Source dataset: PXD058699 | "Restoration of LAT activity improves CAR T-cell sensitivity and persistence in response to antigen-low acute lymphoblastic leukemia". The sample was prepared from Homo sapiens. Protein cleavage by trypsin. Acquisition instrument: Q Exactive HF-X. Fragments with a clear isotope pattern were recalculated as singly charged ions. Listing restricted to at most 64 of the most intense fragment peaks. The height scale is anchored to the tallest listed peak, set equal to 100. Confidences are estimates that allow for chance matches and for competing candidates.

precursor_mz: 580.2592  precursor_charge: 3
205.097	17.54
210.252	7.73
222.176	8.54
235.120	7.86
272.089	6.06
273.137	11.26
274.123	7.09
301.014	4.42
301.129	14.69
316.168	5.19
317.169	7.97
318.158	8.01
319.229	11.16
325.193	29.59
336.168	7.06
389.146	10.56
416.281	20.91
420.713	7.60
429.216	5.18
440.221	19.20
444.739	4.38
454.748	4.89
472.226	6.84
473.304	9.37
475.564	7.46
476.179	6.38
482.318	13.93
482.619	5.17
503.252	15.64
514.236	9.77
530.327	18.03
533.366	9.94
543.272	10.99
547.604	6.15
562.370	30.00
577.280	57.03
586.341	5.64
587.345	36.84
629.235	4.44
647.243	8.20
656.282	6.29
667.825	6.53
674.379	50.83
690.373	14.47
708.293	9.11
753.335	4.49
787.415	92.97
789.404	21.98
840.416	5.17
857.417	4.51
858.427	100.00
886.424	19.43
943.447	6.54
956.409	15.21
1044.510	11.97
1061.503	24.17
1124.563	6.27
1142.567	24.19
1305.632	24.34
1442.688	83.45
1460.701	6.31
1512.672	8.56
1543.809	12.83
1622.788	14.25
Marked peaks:
318.158 → b3-H2O
325.193 → y3
336.168 → b3
440.221 → y4
444.739 → y8(2+)
543.272 → y10-H3PO4(2+)
547.604 → parent-H3PO4(3+)
577.280 → y5
690.373 → y6
753.335 → b7-H3PO4
787.415 → y7
1142.567 → y11-H3PO4
1305.632 → y12-H3PO4
1442.688 → y13-H3PO4
Best candidate: TPHYGS(ph)QTPLHDGSR(+6)
Probability correct: 0.55
Other candidates: TPHYGSQT(ph)PLHDGSR(+6), 0.45
The doubt is over which residue is modified.
Source protein: Transcription elongation factor SPT5 (SUPT5H, O00267)
Neutral mass: 1737.756 Da